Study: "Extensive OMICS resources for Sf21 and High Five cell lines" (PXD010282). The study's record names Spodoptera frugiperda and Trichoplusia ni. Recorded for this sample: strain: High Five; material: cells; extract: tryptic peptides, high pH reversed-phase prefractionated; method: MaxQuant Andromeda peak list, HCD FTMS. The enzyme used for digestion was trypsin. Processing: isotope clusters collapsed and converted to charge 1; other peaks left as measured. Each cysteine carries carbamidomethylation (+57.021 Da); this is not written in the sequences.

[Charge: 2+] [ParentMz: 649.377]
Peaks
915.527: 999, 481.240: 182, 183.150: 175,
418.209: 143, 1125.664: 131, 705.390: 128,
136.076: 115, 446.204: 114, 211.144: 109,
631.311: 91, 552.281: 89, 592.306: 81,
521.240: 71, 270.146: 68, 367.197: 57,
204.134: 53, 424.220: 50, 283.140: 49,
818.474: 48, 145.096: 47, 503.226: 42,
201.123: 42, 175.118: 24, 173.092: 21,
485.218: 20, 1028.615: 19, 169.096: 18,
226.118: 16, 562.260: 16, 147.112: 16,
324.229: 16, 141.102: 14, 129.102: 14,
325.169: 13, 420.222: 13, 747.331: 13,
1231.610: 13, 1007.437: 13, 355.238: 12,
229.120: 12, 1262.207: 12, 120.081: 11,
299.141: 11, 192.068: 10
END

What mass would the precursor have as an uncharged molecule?
1296.739 Da, which is the difference m/z − 1.00728 multiplied by 2.

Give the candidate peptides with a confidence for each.
1) TAPLPLLATGTSR (confidence 0.99)

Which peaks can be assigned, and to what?
internal AP-CO at 141.102; a(2)+ at 145.096; internal AP at 169.096; b(2)+ at 173.092; y(1)+ at 175.118; internal PL-CO at 183.150; internal PL at 211.144; b(3)+ at 270.146; internal LPL at 324.229; y(4)+ at 420.222; y(6)+ at 592.306; y(7)+ at 705.390; y(8)+ at 818.474; y(9)+ at 915.527; y(10)+ at 1028.615; y(11)+ at 1125.664

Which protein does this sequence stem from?
Rho guanine nucleotide exchange factor 2 isoform X2 (LOC118279249, A0A9R0EYY2, Spodoptera frugiperda), residues 89 to 101; the same sequence is also encoded elsewhere (other genes: 1).

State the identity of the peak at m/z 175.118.
The identity of the m/z 175.118 peak is y(1)+: the last residue (R), charge 1+.

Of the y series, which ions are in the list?
y1, y4, y6, y7, y8, y9, y10 and y11.